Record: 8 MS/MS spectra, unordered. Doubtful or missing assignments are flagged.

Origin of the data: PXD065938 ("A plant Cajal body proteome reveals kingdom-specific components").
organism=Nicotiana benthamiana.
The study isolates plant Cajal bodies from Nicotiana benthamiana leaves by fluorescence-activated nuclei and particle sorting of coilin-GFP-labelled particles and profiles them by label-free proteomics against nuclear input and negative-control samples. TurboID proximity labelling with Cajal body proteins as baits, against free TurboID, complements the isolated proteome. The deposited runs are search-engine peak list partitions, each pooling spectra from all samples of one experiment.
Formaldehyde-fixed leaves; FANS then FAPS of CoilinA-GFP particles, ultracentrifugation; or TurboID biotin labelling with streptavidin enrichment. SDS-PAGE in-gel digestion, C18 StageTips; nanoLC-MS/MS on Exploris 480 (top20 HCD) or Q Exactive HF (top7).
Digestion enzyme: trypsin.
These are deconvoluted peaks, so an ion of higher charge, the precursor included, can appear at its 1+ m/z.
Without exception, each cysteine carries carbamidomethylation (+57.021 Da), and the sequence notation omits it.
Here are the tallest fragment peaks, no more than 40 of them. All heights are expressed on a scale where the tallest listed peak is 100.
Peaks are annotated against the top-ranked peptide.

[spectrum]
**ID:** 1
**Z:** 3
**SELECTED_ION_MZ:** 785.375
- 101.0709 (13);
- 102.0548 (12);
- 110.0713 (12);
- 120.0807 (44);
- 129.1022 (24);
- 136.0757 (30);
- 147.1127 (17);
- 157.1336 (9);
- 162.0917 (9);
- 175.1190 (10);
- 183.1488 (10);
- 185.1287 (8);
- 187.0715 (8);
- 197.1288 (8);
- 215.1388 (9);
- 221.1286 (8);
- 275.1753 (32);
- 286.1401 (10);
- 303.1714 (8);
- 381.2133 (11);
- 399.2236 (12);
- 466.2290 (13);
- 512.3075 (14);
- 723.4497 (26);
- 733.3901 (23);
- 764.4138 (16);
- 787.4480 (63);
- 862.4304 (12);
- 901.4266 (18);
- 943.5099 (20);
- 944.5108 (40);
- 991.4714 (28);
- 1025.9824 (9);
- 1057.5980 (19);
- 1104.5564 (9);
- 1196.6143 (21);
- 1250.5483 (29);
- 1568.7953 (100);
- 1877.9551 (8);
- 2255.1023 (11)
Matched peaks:
147.1127  y1
466.2290  y4
733.3901  y7
862.4304  y8
991.4714  y9
1104.5564  y10
901.4266  b7
1250.5483  b10
129.1022  y1-H2O
102.0548  immonium E
110.0713  immonium H
120.0807  immonium F
136.0757  immonium Y
Suggested sequence: (ac)-LLNHFSM(ox)YGEIEEGPLGFDK - very low, 25%

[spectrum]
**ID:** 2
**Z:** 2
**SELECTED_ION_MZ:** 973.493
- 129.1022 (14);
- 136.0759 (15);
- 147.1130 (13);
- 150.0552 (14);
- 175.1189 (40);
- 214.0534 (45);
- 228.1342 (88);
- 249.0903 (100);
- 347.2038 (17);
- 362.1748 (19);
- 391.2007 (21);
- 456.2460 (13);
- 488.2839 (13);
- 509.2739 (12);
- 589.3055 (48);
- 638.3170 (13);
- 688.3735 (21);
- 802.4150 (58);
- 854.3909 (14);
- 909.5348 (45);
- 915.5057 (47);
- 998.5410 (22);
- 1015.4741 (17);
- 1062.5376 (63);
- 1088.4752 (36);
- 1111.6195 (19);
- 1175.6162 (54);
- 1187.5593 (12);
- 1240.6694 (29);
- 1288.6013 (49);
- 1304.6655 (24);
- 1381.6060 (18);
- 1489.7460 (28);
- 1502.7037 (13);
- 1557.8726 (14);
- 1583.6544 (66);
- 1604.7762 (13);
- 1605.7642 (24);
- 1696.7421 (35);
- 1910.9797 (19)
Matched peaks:
175.1189  y1
347.2038  y3
589.3055  y5
688.3735  y6
802.4150  y7
915.5057  y8
1062.5376  y9
1175.6162  y10
1304.6655  y11
1489.7460  y13
1604.7762  y14
228.1342  b2
456.2460  b4
998.5410  y9-CH4SO
1111.6195  y10-CH4SO
1240.6694  y11-CH4SO
Suggested sequence: LNIDGQELM(ox)LNVNQATR with an M+1 precursor - very high, 99%

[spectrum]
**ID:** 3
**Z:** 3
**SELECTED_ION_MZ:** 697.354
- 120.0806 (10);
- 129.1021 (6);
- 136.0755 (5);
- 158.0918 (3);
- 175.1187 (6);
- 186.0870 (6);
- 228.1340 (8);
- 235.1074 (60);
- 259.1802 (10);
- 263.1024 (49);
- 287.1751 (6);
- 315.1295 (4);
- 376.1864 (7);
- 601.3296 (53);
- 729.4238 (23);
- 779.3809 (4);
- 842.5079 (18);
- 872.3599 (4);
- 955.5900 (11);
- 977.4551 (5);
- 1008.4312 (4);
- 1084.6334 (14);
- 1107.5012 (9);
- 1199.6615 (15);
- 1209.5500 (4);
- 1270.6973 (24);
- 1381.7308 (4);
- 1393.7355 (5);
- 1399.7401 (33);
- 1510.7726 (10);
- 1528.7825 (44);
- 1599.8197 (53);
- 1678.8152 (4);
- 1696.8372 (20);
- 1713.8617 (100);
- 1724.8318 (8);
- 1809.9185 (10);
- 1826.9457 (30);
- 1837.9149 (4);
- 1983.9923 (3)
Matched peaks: none
Suggested sequence: no peptide assigned

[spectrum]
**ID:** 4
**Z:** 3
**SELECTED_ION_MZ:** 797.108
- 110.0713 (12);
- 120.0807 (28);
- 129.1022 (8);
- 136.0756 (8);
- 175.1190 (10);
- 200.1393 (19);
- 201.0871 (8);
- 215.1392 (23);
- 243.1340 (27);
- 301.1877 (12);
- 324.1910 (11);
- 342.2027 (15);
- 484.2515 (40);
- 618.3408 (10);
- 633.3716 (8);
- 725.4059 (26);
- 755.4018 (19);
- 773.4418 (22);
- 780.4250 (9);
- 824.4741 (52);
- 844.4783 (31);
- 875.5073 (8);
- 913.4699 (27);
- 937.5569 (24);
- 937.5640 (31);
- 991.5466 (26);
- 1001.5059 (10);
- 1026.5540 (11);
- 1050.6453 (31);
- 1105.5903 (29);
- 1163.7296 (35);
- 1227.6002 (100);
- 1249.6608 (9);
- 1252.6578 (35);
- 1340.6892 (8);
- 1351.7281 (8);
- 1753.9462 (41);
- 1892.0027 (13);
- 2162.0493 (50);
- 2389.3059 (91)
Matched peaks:
175.1190  y1
618.3408  y5
755.4018  y6
913.4699  y8
1026.5540  y9
1753.9462  y15
201.0871  b2
1249.6608  b11
110.0713  immonium H
120.0807  immonium F
Suggested sequence: AEILAHPLFEQLLSAHVACLR with an M+1 precursor - high, 90%

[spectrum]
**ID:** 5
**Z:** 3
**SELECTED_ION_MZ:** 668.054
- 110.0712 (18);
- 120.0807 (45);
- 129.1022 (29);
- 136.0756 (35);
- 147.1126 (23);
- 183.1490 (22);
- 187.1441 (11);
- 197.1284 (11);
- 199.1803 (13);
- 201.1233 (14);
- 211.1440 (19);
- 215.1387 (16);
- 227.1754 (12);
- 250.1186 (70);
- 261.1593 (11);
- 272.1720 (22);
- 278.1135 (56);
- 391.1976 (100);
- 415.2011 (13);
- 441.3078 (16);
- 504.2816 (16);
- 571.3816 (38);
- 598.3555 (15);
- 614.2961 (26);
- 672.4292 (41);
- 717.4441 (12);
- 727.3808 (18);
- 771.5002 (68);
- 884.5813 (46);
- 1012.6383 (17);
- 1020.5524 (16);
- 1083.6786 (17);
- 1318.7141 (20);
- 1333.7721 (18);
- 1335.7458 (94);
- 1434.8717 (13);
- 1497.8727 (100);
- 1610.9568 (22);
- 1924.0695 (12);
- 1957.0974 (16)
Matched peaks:
147.1126  y1
187.1441  y3++
571.3816  y5
672.4292  y6
771.5002  y7
884.5813  y8
1012.6383  y9
1083.6786  y10
1497.8727  y14
1610.9568  y15
278.1135  b2
391.1976  b3
504.2816  b4
129.1022  y1-H2O
250.1186  a2
183.1490  internal LP-CO
197.1284  internal TL-H2O
199.1803  internal LL-CO
201.1233  internal VT
211.1440  internal LP
215.1387  internal TL
227.1754  internal LL
415.2011  internal PLGM(ox)
614.2961  internal PLGM(ox)AQ
136.0756  immonium Y
Suggested sequence: NYLLPLGM(ox)AQIVTPTLLK with an M+1 precursor - very high, 98%

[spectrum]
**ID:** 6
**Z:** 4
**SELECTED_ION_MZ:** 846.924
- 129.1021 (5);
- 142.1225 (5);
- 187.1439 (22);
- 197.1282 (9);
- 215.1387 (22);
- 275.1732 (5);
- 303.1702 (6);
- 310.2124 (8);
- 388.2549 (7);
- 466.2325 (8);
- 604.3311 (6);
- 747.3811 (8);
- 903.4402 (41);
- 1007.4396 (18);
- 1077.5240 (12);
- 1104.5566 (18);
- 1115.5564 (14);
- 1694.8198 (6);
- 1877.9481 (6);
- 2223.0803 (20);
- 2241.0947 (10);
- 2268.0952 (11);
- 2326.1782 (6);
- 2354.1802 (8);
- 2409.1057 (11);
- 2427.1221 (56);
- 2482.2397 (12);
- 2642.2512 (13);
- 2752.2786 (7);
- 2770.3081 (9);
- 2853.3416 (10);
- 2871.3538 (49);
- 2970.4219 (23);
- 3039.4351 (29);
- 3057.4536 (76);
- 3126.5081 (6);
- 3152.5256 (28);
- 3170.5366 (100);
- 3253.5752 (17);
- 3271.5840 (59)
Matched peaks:
275.1732  y3
388.2549  y4
604.3311  y6
903.4402  y9
2427.1221  y23
2642.2512  y25
2770.3081  y26
2871.3538  y27
2970.4219  y28
3057.4536  y29
3170.5366  y30
3271.5840  y31
215.1387  b2
1877.9481  b18
2241.0947  b21
2354.1802  b22
2482.2397  b23
129.1021  y1-H2O
2409.1057  y23-H2O
2752.2786  y26-H2O
2853.3416  y27-H2O
3039.4351  y29-H2O
3152.5256  y30-H2O
3253.5752  y31-H2O
197.1282  b2-H2O
310.2124  b3-H2O
2223.0803  b21-H2O
187.1439  a2
2326.1782  a22
Suggested sequence: ITLSVTQSKPETGEVIGVFESIQPSDTDLGAK with a calcium ion in place of two protons (+37.947 Da); the site is not settled - high, 90%

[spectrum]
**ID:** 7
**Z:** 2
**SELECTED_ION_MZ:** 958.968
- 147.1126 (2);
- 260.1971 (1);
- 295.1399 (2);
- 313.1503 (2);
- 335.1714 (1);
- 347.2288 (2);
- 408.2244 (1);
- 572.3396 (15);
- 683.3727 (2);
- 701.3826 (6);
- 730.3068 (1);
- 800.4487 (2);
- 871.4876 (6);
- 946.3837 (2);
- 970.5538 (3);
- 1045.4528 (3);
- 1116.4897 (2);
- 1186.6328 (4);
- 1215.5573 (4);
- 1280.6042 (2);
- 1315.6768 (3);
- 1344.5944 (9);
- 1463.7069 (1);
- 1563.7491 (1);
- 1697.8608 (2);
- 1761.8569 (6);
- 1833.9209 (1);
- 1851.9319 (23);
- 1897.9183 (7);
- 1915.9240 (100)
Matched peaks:
147.1126  y1
260.1971  y2
347.2288  y3
572.3396  y5
701.3826  y6
800.4487  y7
871.4876  y8
970.5538  y9
1186.6328  y11
1315.6768  y12
1563.7491  y14
1761.8569  y16
730.3068  b7
946.3837  b9
1045.4528  b10
1116.4897  b11
1215.5573  b12
1344.5944  b13
683.3727  y6-H2O
1697.8608  y16-CH4SO
335.1714  b4-H2O
1280.6042  b13-CH4SO
1915.9240  parent
295.1399  internal PQS-H2O
313.1503  internal PQS
Suggested sequence: PGPTTM(ox)ESEVAVEPQSIK with an M+1 precursor - very high, 99%

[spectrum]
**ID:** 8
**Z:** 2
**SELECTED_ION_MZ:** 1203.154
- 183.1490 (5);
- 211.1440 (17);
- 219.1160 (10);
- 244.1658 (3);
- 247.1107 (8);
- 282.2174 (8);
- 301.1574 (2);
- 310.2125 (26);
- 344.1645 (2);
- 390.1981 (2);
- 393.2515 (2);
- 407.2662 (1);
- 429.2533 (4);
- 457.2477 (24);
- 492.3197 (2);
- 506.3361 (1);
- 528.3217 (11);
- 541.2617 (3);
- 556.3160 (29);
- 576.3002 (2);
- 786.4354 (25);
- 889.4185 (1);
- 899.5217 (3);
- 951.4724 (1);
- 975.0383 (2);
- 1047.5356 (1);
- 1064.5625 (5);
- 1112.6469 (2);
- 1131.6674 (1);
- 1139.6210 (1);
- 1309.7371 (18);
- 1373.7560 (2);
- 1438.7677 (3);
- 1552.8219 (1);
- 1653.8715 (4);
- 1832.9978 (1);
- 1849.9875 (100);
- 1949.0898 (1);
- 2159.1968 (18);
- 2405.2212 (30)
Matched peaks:
390.1981  y3
576.3002  y5
786.4354  y7
899.5217  y8
1309.7371  y12
1438.7677  y13
1552.8219  y14
1653.8715  y15
1849.9875  y17
975.0383  y18++
2159.1968  y20
247.1107  b2
344.1645  b3
457.2477  b4
556.3160  b5
393.2515  b4-CH4SO
492.3197  b5-CH4SO
219.1160  a2
429.2533  a4
528.3217  a5
183.1490  internal PL-CO
211.1440  internal PL
310.2125  internal VPL
407.2662  internal PLVP
506.3361  internal PLVPV
541.2617  internal PVTNE
Suggested sequence: M(ox)VPLVPVTNEPT(fo)ALLPLSVNEK - high, 85%